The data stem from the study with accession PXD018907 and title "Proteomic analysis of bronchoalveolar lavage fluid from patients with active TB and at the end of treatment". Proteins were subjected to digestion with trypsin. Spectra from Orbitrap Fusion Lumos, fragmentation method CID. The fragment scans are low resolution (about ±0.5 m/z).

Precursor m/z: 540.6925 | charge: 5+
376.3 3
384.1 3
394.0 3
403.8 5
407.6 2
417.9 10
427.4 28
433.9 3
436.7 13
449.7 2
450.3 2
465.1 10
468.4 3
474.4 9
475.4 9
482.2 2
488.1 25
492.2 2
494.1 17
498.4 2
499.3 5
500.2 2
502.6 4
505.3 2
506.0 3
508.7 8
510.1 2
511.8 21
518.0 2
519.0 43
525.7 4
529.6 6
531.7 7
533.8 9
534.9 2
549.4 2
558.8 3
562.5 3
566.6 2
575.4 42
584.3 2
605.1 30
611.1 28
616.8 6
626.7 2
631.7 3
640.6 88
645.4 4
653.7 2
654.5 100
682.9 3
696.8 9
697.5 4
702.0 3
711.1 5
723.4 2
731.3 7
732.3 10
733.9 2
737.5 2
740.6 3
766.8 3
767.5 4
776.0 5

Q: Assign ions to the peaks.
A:
417.9: y5++
436.7: y10+++
474.4: y11+++
519.0: y7++
575.4: y8++
584.3: y3+
605.1: b9++
611.1: y9++
640.6: b10++
654.5: y10++
696.8: b11++

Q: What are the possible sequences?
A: {"(+229.16)-VAHVDDMPNALSALSDLHAHK(+229.16)": "secure"}

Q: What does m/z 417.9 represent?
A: The ion observed at m/z 417.9 is y5++. It represents the last 5 residues (LHAHK), charge 2+.

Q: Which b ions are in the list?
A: b9, b10 and b11.

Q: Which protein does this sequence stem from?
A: Hemoglobin subunit alpha (HBA1, P69905), residues 71 to 91.